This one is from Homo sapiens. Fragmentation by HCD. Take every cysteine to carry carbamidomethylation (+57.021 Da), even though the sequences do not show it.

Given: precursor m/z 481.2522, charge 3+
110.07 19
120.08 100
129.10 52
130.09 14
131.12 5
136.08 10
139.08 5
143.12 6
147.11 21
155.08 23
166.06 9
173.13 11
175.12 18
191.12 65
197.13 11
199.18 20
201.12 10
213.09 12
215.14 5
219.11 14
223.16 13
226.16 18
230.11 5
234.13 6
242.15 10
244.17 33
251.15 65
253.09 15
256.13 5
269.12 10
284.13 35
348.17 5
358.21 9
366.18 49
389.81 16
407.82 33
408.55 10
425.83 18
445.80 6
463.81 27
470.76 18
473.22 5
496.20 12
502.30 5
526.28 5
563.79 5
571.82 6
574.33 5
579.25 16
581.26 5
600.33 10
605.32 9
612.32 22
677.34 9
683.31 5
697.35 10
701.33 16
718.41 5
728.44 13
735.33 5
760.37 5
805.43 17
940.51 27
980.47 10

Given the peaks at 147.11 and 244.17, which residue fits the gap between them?
The gap is 97.06, which matches proline (P), residue mass 97.05.

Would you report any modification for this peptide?
No, none to report.

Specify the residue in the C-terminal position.
Lysine (K)

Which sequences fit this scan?
AFPGEPDKELNPK
Probability: 99%

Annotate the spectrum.
120.08 [immonium F], 129.10 [y1-H2O+], 130.09 [y1-NH3+], 147.11 [y1+], 191.12 [a2+], 219.11 [b2+], 226.16 [y2-H2O+], 244.17 [y2+], 284.13 [int(PGE)], 358.21 [y3+], 408.55 [y11+++], 470.76 [y8++], 496.20 [int(PGEPD)], 526.28 [y9-H2O++], 563.79 [y10++], 600.33 [y5+], 612.32 [y11++], 677.34 [y12-NH3++], 697.35 [int(PDKELN)], 728.44 [y6+], 940.51 [y8+]